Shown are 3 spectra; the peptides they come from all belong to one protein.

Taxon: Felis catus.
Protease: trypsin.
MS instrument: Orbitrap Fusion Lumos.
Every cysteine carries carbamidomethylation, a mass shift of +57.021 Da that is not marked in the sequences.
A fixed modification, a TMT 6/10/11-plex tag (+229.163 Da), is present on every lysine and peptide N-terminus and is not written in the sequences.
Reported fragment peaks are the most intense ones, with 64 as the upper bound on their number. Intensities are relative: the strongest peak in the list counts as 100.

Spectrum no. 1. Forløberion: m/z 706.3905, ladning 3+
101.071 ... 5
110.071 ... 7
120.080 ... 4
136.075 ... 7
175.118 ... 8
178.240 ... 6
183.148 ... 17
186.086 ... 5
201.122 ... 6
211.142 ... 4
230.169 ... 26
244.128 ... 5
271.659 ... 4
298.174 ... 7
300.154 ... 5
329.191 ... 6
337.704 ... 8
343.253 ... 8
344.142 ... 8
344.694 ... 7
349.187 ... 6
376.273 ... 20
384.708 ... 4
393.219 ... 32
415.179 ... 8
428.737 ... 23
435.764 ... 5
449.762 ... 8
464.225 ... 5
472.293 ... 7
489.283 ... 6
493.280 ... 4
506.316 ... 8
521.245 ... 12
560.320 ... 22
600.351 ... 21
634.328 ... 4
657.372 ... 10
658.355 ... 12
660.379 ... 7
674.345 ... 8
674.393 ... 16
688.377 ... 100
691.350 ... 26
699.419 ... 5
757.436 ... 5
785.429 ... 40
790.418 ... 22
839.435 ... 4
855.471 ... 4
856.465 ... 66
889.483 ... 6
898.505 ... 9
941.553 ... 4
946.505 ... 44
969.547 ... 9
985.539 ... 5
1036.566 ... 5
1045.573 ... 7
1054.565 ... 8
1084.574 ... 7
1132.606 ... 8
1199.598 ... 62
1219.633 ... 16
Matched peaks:
- y1, 175.118
- y4, 464.225
- y5, 521.245
- y6, 634.328
- y7, 691.350
- y8, 790.418
- y9, 889.483
- y10, 946.505
- y11, 1045.573
- y12, 1132.606
- y13, 1219.633
- b3, 489.283
- b4, 560.320
- b5, 688.377
- b6, 785.429
- b7, 898.505
- b8, 985.539
- y14-NH3²⁺, 658.355
- b9-H2O, 1054.565
- a5, 660.379
- a6, 757.436
- internal PI-CO, 183.148
- internal IS, 201.122
- internal PI, 211.142
- internal SVG, 244.128
- internal PIS, 298.174
- immonium Q, 101.071
- cleaved tag, 230.169
Candidate sequences:
#1 TASAQPISSVGVVGLGTMGR (0.99)

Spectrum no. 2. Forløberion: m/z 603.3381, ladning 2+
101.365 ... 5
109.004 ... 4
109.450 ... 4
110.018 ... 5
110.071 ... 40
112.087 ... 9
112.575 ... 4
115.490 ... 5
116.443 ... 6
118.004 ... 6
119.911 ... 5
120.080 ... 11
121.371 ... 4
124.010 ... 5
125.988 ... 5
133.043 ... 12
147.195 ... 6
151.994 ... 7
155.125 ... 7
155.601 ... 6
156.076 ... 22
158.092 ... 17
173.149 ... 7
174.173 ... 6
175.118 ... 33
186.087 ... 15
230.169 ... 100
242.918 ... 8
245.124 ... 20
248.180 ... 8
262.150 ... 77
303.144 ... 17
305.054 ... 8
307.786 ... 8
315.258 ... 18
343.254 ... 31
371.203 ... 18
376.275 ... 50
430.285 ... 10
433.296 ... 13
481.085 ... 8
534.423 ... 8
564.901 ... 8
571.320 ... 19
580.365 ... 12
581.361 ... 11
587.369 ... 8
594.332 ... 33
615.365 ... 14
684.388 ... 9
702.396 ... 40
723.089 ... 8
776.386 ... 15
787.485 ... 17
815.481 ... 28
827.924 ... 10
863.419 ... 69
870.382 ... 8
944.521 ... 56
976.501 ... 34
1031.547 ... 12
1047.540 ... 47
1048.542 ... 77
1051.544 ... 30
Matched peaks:
- y1, 175.118
- y2, 262.150
- y7, 776.386
- y8, 863.419
- b1, 343.254
- b2, 430.285
- b4, 615.365
- b5, 702.396
- b6, 815.481
- b7, 944.521
- b8, 1031.547
- y1-NH3, 158.092
- y2-NH3, 245.124
- b5-H2O, 684.388
- a1, 315.258
- a4, 587.369
- a6, 787.485
- precursor-H2O²⁺, 594.332
- immonium R-NH3, 112.087
- cleaved tag, 230.169
Candidate sequences:
#1 ISGQSLESR (0.99)

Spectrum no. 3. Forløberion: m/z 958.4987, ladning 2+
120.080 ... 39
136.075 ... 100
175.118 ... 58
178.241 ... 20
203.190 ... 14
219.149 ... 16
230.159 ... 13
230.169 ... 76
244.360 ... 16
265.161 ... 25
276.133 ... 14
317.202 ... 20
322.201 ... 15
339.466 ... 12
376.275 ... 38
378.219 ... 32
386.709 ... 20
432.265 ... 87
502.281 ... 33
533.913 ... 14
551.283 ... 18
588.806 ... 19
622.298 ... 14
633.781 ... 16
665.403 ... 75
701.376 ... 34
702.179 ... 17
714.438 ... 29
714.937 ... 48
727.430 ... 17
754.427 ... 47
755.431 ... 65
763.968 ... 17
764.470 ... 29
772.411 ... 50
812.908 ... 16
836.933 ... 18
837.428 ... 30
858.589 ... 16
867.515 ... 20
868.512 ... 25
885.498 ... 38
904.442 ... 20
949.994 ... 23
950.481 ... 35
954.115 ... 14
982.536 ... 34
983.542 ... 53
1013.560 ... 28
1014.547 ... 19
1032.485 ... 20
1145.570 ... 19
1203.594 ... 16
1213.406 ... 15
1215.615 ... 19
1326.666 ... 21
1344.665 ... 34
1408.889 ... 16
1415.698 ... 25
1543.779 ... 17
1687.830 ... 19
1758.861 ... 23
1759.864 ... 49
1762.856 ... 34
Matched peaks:
- y1, 175.118
- y10, 1215.615
- b1, 317.202
- b3, 502.281
- b5, 701.376
- b6, 772.411
- b7, 885.498
- b8, 1013.560
- immonium F, 120.080
- immonium Y, 136.075
- cleaved tag, 230.169
Candidate sequences:
#1 SGQAQALQYAFFAER (0.99)

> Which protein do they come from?
Peroxisomal bifunctional enzyme (EHHADH, A0ABI8A615).

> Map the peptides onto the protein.
ISGQSLESR (271-279), SGQAQALQYAFFAER (345-359), TASAQPISSVGVVGLGTMGR (374-393).

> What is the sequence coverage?
44 of the 806 residues, or 5%.